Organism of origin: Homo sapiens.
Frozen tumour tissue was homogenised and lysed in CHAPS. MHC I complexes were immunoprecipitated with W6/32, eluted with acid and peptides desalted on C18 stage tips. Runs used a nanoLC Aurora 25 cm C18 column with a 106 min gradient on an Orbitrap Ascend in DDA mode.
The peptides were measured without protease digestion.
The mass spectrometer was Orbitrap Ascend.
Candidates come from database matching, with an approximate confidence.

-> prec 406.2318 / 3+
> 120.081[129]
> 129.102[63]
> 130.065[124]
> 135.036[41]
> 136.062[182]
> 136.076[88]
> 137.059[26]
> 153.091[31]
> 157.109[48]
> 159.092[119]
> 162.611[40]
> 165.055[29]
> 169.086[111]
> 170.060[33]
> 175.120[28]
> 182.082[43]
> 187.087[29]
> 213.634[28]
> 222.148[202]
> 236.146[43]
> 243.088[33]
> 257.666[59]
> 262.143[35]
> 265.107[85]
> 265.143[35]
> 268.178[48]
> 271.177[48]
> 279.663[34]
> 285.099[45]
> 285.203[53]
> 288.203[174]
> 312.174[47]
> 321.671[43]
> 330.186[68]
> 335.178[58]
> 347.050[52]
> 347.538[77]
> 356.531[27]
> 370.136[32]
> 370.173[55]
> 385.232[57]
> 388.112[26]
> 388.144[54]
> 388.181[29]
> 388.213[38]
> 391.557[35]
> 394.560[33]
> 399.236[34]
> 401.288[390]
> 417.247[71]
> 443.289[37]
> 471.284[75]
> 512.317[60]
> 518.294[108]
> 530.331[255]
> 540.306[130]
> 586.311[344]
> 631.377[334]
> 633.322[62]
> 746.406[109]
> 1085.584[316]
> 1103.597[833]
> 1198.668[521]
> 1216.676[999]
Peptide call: RKWDTEIRL
Confidence: confident
Molecular formula: C54H89N17O15; Explained intensity: 47%; Bond coverage: 7 of 8; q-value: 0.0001; From protein: Phosphatidylinositol 4-phosphate 3-kinase C2 domain-containing subunit alpha (PIK3C2A, O00443); Location: 497-505; Organism: Homo sapiens; Measured neutral mass: 1215.674 Da; Order not fixed by the main ion series: R1-K2
Marked peaks: 288.20 (y2); 401.29 (y3); 530.33 (y4); 631.38 (y5); 746.41 (y6); 285.20 (b2); 471.28 (b3); 236.15 (b3++); 586.31 (b4); 1085.58 (b8); 271.18 (y2-NH3); 512.32 (y4-H2O); 268.18 (b2-NH3); 335.18 (b5-H2O++); 443.29 (a3); 1216.68 (parent); 399.24 (internal-EIR); 159.09 (immonium W)